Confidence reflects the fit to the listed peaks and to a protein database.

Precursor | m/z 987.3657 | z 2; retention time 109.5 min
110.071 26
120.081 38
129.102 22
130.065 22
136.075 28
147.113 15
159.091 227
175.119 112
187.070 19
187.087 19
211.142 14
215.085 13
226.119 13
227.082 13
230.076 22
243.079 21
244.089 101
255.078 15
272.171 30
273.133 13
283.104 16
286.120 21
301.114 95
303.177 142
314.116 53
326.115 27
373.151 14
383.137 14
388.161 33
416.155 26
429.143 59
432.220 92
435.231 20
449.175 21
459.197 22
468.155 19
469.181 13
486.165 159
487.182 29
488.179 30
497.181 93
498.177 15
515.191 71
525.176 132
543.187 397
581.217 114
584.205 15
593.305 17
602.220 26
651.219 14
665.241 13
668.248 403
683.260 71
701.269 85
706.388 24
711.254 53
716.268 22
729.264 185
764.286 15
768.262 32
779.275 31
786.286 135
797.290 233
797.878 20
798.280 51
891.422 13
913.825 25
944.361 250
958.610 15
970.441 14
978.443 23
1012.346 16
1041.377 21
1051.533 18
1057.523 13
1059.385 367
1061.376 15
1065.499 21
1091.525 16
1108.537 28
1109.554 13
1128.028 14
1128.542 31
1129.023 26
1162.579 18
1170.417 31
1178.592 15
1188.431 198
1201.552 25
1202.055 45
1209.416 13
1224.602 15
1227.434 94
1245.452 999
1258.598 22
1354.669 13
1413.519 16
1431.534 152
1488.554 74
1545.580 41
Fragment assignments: {"1245.45": "y10", "668.25": "y5", "543.19": "b6", "1059.39": "y8", "944.36": "y7", "797.29": "y6", "159.09": "W immonium", "1188.43": "y9", "729.26": "b7", "486.17": "b5", "1431.53": "y11", "303.18": "y2", "786.29": "b8", "525.18": "b6-H2O", "581.22": "y4", "175.12": "y1", "301.11": "int. ADGG", "1227.43": "y10-H2O", "432.22": "y3", "701.27": "a7", "1488.55": "y12", "515.19": "a6", "429.14": "b4", "711.25": "b7-H2O", "314.12": "b3", "1545.58": "y13", "120.08": "F immonium", "779.28": "y6-H2O", "1170.42": "y9-H2O", "488.18": "int. WGED", "416.16": "int. DGGW", "716.27": "y11 2+", "230.08": "int. DGG", "1041.38": "y8-H2O", "286.12": "a3", "243.08": "b2", "187.07": "int. AD", "468.16": "b5-H2O", "1413.52": "y11-H2O", "1012.35": "b10-H2O", "764.29": "y13-H2O 2+", "651.22": "y5-NH3", "373.15": "int. WGE", "215.09": "a2"}
Putative peptide: [Gln->pyro-Glu]-QMADGGWGEDFESC[Methylthio]EQR (confidence 99%)
Mods: cyclisation to pyroglutamate on the N-terminus and methylthio (MMTS) blocking on C14; Calculated mass: 1972.7026 Da; Share of listed intensity explained: 80%; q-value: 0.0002; From protein: Lanosterol synthase (Lss, P48450); Taxon: Rattus norvegicus

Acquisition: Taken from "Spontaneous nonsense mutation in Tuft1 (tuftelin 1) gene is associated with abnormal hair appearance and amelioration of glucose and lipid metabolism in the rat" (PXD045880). The sample under study is from Rattus norvegicus. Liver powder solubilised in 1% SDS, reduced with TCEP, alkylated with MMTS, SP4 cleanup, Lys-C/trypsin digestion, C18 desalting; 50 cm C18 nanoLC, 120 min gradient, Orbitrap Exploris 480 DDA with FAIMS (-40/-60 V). Sample conditions: strain: BXH6 recombinant inbred; material: liver; genotype: Tuft1 nonsense mutant. The protease here was trypsin. Spectra were acquired by HCD fragmentation; the instrument was Orbitrap Exploris 480.